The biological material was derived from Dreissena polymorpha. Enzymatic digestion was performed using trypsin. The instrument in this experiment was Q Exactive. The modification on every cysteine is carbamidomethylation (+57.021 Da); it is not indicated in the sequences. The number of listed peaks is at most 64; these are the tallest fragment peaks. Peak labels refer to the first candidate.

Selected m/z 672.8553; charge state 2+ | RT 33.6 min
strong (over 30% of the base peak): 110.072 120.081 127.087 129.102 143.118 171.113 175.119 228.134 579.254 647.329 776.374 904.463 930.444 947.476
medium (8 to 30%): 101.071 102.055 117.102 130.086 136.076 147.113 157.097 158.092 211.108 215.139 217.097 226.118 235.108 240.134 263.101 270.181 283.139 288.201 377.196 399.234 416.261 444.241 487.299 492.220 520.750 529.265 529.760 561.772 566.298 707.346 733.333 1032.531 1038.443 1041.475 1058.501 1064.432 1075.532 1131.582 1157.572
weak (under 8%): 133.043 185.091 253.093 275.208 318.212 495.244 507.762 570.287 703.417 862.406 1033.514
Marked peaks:
imm(Q): 101.07
imm(E): 102.06
imm(C(cam)): 133.04
a2+: 143.12
y1-NH3+: 158.09
b2+: 171.11
y1+: 175.12
b3+: 270.18
y2+: 288.20
y3-NH3+: 399.23
y3+: 416.26
y4+: 487.30
b9-NH3++: 520.75
y8-NH3++: 529.76
y5+: 647.33
y6+: 776.37
y7-NH3+: 930.44
y7+: 947.48
y8-NH3+: 1058.50
y8+: 1075.53
y9-NH3+: 1157.57
First choice: AVVQK[+43.0058]ECAQIR
Confidence: fairly confident, 90%
Modifications: carbamylation on K5
Precursor error: -1.4 ppm
Intensity explained: 41%
Backbone bonds with an ion: 9 of 10
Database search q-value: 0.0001
Protein: Clathrin/coatomer adaptor adaptin-like N-terminal domain-containing protein (DPMN_180020, A0A9D4EF66)
Organism: Dreissena polymorpha
Precursor neutral mass: 1343.696 Da